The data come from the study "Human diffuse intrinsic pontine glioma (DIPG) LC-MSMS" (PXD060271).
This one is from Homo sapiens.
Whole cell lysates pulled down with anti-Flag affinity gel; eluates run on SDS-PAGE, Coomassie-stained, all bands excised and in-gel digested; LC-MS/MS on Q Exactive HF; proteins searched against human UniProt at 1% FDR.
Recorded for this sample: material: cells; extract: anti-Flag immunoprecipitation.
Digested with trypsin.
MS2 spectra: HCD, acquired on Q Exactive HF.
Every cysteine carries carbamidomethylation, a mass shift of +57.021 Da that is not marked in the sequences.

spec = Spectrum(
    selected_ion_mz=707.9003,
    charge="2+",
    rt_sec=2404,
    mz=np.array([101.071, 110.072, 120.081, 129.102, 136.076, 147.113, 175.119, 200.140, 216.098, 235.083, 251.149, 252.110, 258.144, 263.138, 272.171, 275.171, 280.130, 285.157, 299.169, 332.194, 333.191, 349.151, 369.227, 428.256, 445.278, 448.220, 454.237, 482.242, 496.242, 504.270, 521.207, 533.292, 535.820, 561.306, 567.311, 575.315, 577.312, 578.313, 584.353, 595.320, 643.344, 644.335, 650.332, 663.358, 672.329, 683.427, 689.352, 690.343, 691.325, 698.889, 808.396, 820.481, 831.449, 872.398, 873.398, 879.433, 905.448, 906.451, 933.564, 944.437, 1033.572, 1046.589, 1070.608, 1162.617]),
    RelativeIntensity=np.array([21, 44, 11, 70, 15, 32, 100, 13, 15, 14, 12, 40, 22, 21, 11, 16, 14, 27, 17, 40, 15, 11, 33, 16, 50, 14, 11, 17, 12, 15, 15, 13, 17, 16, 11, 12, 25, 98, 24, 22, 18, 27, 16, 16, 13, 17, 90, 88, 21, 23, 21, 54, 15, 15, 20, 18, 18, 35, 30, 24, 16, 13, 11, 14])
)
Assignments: H immonium 110.072; y1 175.119; y2 272.171; y3 369.227; b5 482.242; y9^2+ 535.820; b6-H2O 577.312; y5 584.353; b6 595.320; y6 683.427; parent-H2O^2+ 698.889; y7 820.481; b8 831.449; y8 933.564; b10 1046.589; y9 1070.608
ID: GSSLHLHVSKPPR, near certain, 99%
Chemical formula: C62H103N21O17; Mass error: +1.4 ppm; Explained intensity: 28%; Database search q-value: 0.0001; Taxon: Homo sapiens; Order not fixed by the main ion series: G1-L4, S9-K10